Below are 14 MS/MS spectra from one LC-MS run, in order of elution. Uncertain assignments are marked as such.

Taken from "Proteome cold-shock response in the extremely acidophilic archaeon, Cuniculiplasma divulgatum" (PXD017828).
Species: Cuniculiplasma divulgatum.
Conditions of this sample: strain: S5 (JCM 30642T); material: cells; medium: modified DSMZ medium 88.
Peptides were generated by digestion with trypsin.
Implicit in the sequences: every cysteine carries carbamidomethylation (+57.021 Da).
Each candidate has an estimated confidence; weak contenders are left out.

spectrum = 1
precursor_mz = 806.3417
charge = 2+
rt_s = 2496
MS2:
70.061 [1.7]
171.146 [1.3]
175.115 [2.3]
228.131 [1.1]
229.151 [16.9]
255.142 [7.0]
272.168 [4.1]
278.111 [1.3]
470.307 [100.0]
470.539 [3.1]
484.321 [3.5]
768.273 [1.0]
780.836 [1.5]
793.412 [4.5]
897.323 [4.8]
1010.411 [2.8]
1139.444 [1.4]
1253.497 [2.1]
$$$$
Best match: SLGTNEIECECGSR
Match confidence: 90%
Mods: only the fixed ones
Matched intensity: 8%
Bond coverage: 5 of 13
Assignments: 768.273 -> y6; 897.323 -> y7; 1010.411 -> y8; 1139.444 -> y9; 1253.497 -> y10

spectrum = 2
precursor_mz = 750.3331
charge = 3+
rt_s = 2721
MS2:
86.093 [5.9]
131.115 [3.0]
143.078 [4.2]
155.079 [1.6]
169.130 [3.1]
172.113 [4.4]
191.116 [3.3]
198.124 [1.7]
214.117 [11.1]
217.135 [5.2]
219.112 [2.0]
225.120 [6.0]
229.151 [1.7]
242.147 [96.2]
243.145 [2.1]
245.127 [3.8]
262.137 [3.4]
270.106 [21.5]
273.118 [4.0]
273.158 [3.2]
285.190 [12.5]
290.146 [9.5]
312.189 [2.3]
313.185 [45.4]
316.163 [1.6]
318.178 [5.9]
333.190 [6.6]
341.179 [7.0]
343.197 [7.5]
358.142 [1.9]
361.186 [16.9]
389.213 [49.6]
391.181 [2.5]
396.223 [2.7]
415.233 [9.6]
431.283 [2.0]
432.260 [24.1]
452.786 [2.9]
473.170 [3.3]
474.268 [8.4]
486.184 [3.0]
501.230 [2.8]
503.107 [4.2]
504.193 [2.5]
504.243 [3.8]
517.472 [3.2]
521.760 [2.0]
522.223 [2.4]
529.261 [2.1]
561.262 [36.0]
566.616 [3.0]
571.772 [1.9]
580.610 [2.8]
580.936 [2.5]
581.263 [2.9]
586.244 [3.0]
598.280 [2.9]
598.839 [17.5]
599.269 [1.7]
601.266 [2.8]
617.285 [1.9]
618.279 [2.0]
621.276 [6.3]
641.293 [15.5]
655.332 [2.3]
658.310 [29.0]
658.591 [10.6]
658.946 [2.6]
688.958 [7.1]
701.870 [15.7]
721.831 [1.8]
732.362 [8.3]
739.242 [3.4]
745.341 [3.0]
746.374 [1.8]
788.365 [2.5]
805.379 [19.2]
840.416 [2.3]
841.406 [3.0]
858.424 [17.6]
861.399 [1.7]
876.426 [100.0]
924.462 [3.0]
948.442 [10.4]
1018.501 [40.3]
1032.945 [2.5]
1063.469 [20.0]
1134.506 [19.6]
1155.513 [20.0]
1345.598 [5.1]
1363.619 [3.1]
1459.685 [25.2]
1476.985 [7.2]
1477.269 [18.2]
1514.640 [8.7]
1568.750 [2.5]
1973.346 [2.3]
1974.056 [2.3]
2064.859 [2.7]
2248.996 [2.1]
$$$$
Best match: ALPGTPNLMHNEDSDEHDEK
Match confidence: 60%
Assignments: 391.181 -> y3; 688.958 -> y18^3; 1032.945 -> y18^2; 1459.685 -> b14-H2O; 2064.859 -> y18

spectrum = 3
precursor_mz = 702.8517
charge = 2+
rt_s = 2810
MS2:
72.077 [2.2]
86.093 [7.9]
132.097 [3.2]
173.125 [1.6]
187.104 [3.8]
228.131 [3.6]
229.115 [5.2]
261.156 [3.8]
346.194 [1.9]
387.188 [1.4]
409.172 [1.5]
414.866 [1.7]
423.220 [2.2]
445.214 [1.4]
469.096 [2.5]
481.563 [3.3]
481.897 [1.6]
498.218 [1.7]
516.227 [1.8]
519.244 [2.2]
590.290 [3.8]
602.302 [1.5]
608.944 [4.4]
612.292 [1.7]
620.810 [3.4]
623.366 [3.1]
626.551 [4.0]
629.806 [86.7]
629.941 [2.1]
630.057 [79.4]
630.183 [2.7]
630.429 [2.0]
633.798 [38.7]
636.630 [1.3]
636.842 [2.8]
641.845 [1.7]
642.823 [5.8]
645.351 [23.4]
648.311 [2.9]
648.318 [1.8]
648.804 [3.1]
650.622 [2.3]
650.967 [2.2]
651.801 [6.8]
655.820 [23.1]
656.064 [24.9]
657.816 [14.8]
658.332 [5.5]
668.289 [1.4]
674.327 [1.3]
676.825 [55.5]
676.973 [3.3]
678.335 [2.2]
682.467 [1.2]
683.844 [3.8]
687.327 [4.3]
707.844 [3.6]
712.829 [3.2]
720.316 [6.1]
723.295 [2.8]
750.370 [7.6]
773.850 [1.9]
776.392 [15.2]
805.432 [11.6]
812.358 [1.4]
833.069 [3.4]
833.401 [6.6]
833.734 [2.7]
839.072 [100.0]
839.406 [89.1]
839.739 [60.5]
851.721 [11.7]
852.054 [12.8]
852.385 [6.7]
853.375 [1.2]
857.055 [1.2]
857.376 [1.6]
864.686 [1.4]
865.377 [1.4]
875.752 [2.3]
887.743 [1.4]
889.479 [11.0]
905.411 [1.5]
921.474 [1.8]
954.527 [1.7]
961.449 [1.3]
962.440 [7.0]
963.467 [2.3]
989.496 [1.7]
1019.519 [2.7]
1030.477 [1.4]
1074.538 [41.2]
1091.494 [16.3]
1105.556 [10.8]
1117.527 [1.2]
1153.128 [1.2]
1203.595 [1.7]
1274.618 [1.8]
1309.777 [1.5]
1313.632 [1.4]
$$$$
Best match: GEISELSVQEASR
Match confidence: 90%
Mods: none
Matched intensity: 5%
Bond coverage: 5 of 12
Assignments: 387.188 -> b4; 498.218 -> b5-H2O; 516.227 -> b5; 590.290 -> y5; 776.392 -> y7; 889.479 -> y8; 1105.556 -> y10

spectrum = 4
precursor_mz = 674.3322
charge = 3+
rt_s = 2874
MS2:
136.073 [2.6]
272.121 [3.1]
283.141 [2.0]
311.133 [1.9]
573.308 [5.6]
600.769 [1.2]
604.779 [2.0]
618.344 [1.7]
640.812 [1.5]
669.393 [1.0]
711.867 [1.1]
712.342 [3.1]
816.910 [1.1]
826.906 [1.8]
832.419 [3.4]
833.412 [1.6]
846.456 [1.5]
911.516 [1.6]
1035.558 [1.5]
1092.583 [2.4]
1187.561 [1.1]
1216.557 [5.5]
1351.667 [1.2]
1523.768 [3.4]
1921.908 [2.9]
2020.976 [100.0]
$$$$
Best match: VGDPETAQMGPLINHDAQK
Match confidence: 90%
Mods: none
Matched intensity: 77%
Bond coverage: 9 of 18
Assignments: 272.121 -> b3; 711.867 -> y13^2; 712.342 -> y6; 826.906 -> y15^2; 1035.558 -> y9; 1092.583 -> y10; 1351.667 -> y12; 1523.768 -> y14; 1921.908 -> y18; 2020.976 -> parent

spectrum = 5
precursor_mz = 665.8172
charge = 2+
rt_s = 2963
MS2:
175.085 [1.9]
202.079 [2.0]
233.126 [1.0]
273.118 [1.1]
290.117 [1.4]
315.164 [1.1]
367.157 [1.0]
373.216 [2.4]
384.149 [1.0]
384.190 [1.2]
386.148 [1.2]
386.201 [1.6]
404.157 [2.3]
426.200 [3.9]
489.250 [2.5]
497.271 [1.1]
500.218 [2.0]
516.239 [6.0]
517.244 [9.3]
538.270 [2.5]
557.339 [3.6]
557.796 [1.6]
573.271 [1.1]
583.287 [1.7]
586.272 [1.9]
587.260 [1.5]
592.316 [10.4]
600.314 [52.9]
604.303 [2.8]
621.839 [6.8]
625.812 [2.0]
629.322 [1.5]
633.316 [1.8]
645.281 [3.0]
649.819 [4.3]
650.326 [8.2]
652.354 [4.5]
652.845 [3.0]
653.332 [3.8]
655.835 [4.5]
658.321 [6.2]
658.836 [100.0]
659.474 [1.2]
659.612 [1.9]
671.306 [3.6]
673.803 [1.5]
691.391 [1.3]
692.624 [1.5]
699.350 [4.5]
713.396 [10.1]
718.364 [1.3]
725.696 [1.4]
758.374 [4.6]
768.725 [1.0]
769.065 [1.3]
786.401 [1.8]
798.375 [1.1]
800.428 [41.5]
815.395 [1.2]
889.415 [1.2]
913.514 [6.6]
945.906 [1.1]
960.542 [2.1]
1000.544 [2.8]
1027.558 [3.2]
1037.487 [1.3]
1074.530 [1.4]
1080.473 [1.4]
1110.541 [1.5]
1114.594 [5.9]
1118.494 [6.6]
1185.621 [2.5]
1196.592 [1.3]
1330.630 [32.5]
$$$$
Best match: VIDNMLEPEDR
Match confidence: 90%
Mods: none
Matched intensity: 14%
Bond coverage: 5 of 10
Assignments: 273.118 -> y2-NH3; 516.239 -> y4; 573.271 -> b5; 645.281 -> y5; 758.374 -> y6; 798.375 -> b7-NH3; 815.395 -> b7; 889.415 -> y7; 1118.494 -> y9; 1330.630 -> parent

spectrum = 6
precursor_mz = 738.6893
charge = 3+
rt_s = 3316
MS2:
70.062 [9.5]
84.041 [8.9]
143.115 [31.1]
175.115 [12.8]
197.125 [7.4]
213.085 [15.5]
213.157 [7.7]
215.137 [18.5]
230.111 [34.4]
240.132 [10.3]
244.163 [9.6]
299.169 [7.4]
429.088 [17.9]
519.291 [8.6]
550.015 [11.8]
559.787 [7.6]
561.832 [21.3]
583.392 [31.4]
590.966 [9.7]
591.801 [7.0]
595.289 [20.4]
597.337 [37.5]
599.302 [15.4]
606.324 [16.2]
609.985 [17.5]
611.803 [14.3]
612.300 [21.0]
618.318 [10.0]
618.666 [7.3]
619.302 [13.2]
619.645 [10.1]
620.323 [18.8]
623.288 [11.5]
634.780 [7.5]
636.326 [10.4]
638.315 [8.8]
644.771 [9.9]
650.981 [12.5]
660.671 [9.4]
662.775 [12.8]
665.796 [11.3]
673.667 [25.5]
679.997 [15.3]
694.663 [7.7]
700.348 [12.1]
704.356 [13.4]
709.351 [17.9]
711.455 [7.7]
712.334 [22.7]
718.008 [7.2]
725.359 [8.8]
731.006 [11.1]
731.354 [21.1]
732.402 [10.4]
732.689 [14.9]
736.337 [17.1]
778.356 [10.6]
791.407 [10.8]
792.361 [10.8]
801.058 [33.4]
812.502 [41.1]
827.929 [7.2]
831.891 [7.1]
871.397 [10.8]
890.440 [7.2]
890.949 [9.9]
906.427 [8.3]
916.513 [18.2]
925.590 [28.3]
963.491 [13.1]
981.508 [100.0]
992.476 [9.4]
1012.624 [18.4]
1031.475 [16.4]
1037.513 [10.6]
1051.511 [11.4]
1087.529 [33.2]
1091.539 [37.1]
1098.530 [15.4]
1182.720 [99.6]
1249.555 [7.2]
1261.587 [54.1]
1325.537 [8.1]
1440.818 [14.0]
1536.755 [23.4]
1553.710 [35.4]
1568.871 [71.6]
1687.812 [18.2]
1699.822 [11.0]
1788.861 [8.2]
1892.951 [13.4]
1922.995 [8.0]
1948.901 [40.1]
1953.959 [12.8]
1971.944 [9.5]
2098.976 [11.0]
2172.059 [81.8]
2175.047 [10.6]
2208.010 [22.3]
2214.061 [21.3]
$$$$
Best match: ELSNAYSNIHPFHVDVTDR
Match confidence: 90%
Mods: none
Matched intensity: 10%
Bond coverage: 6 of 18
Assignments: 215.137 -> a2; 611.803 -> y10^2; 612.300 -> y10^2 M+1; 704.356 -> y6; 725.359 -> y12^2; 732.689 -> parent-H2O^3; 992.476 -> b9; 1536.755 -> y13; 1699.822 -> y14; 1953.959 -> y17-H2O; 1971.944 -> y17; 2214.061 -> parent

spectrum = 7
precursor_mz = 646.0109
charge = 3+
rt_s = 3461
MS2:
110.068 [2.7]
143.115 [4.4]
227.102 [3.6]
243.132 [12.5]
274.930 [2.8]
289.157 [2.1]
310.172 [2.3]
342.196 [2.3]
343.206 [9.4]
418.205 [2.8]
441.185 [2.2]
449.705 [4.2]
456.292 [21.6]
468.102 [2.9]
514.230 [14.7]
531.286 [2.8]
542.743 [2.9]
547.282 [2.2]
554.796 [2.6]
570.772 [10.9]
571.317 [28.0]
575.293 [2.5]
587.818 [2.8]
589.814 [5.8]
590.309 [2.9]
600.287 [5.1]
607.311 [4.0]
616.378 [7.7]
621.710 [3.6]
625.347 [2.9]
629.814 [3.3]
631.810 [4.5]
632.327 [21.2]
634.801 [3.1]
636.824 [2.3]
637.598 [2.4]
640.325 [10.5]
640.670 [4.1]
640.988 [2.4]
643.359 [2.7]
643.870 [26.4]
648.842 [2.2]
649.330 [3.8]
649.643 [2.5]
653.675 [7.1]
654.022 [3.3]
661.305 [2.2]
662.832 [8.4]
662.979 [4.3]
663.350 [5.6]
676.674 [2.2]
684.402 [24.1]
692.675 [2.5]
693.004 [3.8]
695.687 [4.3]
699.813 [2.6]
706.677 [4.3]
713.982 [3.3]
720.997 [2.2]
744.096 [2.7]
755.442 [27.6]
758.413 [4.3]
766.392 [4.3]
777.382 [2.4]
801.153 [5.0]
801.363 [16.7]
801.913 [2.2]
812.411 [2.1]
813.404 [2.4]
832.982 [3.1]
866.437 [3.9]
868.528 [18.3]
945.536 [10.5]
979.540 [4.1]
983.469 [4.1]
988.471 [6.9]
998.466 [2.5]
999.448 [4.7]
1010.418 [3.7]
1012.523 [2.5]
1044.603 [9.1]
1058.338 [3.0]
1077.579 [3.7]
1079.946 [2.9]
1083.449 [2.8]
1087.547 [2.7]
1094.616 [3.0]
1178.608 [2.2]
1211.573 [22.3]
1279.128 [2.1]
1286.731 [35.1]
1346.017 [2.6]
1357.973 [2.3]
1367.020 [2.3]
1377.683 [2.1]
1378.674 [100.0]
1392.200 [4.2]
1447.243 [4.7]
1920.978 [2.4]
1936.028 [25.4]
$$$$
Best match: IAGGGHTISAIEALNIENR
Match confidence: 60%
Assignments: 289.157 -> y2; 418.205 -> y3; 531.286 -> y4; 589.814 -> b13^2; 640.325 -> parent-NH3^3; 663.350 -> y12-NH3^2; 758.413 -> y6; 812.411 -> y7-NH3; 1178.608 -> b13; 1936.028 -> parent

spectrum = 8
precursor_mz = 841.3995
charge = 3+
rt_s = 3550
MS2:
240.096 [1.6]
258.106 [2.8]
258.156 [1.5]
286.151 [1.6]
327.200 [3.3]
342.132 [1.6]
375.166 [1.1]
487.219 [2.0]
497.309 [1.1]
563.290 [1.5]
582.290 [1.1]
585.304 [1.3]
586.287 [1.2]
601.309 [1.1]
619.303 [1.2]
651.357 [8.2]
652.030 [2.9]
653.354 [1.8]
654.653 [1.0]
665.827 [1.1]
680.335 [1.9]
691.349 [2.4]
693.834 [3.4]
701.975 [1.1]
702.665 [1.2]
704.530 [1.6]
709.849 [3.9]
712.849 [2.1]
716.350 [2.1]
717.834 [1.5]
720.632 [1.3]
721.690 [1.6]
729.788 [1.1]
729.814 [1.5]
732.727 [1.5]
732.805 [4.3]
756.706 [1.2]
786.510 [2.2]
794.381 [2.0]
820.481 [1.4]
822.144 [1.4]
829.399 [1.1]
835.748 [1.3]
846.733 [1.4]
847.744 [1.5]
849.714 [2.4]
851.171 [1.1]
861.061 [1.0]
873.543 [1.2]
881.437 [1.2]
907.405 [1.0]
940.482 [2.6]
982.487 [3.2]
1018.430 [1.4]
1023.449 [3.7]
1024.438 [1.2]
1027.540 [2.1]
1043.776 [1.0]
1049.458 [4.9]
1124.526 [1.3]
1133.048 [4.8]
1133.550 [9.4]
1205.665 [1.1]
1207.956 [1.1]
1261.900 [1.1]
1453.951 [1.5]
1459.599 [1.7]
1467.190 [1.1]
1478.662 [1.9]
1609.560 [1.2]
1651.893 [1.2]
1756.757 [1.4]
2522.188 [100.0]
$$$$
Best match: EQPGAAHIQLPEDIGSMETDEVR
Match confidence: 60%
Assignments: 240.096 -> b2-H2O; 258.106 -> b2; 563.290 -> b11-NH3^2; 619.303 -> y5; 693.834 -> b13^2; 1023.449 -> y9; 1027.540 -> b10-H2O; 1124.526 -> y21-NH3^2; 1133.048 -> y21^2; 1133.550 -> y21^2 M+1; 2522.188 -> parent

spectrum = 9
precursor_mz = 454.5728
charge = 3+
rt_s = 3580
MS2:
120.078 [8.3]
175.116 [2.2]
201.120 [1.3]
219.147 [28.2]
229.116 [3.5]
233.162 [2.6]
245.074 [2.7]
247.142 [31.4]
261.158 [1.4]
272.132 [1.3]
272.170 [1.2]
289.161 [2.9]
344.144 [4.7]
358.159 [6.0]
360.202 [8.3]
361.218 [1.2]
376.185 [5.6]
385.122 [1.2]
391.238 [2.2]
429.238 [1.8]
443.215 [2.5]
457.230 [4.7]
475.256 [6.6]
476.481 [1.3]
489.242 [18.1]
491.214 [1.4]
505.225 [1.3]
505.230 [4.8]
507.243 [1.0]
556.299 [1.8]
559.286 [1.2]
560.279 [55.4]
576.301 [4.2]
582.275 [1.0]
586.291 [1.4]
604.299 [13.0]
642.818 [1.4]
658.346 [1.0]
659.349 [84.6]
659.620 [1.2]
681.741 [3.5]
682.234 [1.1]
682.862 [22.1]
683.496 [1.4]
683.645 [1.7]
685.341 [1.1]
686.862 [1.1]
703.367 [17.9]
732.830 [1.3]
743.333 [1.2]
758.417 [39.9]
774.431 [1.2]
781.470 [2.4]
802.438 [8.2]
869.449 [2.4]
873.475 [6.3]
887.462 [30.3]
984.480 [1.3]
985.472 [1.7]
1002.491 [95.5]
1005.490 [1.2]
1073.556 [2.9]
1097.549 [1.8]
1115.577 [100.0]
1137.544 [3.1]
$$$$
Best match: VFLDEVVAEANR
Match confidence: 99%
Mods: none
Matched intensity: 88%
Bond coverage: 10 of 11
Assignments: 175.116 -> y1; 219.147 -> a2; 247.142 -> b2; 272.132 -> y2-NH3; 289.161 -> y2; 344.144 -> internal DEV; 358.159 -> internal LDE; 360.202 -> y3; 376.185 -> internal FLD; 443.215 -> internal DEVV; 457.230 -> internal LDEV; 475.256 -> b4; 489.242 -> y4; 505.230 -> internal FLDE; 560.279 -> y5; 576.301 -> a5; 586.291 -> b5-H2O; 604.299 -> b5; 659.349 -> y6; 703.367 -> b6; 758.417 -> y7; 802.438 -> b7; 869.449 -> y8-H2O; 873.475 -> b8; 887.462 -> y8; 984.480 -> y9-H2O; 985.472 -> y9-NH3; 1002.491 -> y9; 1073.556 -> b10; 1097.549 -> y10-H2O; 1115.577 -> y10

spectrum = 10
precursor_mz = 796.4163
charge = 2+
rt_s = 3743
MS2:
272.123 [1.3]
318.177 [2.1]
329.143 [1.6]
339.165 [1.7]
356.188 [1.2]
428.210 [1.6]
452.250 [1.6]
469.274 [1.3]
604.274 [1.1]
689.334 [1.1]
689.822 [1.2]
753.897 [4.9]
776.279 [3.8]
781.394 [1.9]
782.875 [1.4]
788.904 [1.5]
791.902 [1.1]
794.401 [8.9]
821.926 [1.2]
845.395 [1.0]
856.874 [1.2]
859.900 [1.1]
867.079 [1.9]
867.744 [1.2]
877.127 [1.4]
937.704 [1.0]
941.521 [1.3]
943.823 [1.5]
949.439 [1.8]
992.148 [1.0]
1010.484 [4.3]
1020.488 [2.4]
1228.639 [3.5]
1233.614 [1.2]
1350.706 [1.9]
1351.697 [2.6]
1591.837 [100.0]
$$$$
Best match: QINLLTQGIEDYGK
Match confidence: 90%
Mods: none
Matched intensity: 66%
Bond coverage: 4 of 13
Assignments: 339.165 -> b3-NH3; 356.188 -> b3; 452.250 -> b4-NH3; 469.274 -> b4; 1010.484 -> y9; 1350.706 -> y12; 1591.837 -> parent

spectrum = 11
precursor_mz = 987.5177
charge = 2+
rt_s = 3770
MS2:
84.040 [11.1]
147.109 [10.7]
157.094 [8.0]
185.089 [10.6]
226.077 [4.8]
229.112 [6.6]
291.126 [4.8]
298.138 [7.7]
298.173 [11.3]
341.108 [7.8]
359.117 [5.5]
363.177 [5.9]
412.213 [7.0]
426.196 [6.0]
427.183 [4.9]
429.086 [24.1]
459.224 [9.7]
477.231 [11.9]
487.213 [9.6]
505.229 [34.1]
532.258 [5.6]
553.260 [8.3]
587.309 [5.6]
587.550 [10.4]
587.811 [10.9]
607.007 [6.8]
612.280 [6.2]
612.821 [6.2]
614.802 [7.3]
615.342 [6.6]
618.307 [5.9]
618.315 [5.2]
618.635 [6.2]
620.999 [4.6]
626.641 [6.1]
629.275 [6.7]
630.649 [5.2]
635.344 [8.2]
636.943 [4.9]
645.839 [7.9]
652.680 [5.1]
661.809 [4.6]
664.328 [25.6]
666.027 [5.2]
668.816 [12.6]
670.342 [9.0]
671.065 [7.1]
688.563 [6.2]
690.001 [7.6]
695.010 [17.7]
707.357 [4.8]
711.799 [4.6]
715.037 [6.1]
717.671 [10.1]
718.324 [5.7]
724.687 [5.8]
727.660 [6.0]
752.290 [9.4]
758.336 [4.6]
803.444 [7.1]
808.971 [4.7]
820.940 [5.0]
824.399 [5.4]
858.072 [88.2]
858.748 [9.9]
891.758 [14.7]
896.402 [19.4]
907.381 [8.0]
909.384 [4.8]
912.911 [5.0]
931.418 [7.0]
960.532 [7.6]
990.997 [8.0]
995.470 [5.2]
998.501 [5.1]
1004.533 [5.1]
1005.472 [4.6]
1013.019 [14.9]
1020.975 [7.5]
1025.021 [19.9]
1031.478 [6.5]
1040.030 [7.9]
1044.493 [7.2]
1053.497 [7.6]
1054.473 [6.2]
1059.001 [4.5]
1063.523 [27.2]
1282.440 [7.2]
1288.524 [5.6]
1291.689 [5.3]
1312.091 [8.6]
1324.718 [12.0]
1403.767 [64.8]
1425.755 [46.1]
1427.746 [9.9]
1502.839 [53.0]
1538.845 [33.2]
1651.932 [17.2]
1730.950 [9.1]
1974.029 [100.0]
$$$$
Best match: ENDLVIVKPWQFQTEK
Match confidence: 90%
Mods: none
Matched intensity: 25%
Bond coverage: 6 of 15
Assignments: 341.108 -> b3-H2O; 359.117 -> b3; 532.258 -> y8^2; 553.260 -> b5-H2O; 587.309 -> y9-H2O^2; 645.839 -> y10^2; 1063.523 -> y8; 1403.767 -> y11; 1502.839 -> y12; 1730.950 -> y14; 1974.029 -> parent

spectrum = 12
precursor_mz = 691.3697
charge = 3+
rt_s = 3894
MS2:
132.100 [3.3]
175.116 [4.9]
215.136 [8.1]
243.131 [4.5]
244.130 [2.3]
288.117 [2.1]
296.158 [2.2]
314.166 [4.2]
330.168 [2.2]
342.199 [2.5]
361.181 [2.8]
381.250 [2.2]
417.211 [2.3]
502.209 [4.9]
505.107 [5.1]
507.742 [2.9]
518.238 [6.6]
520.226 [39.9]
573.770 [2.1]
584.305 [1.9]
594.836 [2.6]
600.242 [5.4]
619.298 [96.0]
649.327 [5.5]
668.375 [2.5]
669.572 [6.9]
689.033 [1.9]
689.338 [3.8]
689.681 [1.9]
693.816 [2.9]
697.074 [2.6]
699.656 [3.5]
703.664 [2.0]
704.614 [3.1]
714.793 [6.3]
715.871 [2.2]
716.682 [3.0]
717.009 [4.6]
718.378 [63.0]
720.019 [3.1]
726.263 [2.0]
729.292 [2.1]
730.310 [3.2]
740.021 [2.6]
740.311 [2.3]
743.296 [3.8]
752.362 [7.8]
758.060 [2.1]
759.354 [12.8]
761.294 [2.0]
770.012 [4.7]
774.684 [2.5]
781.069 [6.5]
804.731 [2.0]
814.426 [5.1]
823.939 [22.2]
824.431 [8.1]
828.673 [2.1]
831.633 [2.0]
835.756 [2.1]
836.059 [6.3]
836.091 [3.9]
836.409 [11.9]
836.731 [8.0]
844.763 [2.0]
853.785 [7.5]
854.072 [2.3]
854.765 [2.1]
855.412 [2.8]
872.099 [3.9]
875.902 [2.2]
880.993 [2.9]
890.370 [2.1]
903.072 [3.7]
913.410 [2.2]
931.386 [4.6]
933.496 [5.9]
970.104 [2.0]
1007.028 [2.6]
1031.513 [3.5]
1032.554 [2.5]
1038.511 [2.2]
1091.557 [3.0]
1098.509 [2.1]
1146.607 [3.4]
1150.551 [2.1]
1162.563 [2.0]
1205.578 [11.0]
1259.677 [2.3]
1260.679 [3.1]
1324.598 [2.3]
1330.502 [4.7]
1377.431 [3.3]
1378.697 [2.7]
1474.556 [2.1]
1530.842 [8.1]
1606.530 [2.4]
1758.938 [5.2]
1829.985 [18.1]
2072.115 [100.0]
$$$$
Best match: ELAIDTAVINVSSIKPMDR
Match confidence: 90%
Mods: none
Matched intensity: 27%
Bond coverage: 9 of 18
Assignments: 175.116 -> y1; 215.136 -> a2; 243.131 -> b2; 296.158 -> b3-H2O; 314.166 -> b3; 518.238 -> y4; 814.426 -> y15-H2O^2; 933.496 -> y8; 1032.554 -> y9; 1146.607 -> y10; 1259.677 -> y11; 1260.679 -> y11 M+1; 1530.842 -> y14; 1758.938 -> y16; 1829.985 -> y17; 2072.115 -> parent

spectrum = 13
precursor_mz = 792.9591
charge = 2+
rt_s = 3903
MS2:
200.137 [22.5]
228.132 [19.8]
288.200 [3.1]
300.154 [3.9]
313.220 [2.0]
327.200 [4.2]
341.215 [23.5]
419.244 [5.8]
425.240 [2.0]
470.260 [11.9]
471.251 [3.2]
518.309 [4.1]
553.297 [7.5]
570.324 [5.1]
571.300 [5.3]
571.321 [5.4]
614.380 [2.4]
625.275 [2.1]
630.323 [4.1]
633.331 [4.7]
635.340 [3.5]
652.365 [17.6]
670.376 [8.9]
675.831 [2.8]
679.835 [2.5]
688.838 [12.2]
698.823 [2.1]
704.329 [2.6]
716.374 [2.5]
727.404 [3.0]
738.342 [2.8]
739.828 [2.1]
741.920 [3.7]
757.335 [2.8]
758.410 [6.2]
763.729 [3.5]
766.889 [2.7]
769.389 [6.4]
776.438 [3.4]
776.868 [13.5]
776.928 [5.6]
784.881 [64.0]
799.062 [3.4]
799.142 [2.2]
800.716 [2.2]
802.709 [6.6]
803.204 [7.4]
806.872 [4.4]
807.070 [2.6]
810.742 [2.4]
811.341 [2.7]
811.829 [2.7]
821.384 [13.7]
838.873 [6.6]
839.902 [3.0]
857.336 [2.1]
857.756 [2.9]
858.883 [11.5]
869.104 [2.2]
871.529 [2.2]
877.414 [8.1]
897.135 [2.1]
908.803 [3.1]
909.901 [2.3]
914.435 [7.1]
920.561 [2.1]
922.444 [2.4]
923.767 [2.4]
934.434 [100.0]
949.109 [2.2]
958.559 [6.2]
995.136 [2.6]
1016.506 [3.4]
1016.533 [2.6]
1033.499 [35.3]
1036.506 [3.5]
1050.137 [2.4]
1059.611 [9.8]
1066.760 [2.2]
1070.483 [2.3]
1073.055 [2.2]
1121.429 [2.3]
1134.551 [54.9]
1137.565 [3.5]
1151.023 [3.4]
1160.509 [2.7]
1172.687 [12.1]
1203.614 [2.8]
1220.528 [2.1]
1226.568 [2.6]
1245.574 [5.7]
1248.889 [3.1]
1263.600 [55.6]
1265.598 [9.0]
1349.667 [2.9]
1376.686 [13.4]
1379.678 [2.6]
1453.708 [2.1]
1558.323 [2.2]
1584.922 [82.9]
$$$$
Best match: EIGIITSGSISPILGK
Match confidence: 90%
Mods: none
Matched intensity: 14%
Bond coverage: 6 of 15
Assignments: 300.154 -> b3; 614.380 -> y6; 871.529 -> y9; 958.559 -> y10; 1059.611 -> y11; 1172.687 -> y12; 1584.922 -> parent

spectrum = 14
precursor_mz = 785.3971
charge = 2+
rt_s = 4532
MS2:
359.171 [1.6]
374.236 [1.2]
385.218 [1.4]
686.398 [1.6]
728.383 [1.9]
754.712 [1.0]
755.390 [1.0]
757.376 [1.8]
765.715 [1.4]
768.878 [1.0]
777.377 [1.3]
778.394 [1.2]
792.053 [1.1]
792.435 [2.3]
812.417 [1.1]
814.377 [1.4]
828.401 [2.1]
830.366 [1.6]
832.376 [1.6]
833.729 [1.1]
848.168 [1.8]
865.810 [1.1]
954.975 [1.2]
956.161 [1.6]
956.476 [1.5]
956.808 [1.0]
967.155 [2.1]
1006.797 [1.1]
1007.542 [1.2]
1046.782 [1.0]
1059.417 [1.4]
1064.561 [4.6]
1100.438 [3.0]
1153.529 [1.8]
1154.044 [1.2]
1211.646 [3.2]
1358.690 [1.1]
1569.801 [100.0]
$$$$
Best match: NPFFTDFIVDAGVK
Match confidence: 90%
Mods: none
Matched intensity: 72%
Bond coverage: 5 of 13
Assignments: 359.171 -> b3; 374.236 -> y4; 728.383 -> y13^2; 1064.561 -> y10; 1211.646 -> y11; 1358.690 -> y12; 1569.801 -> parent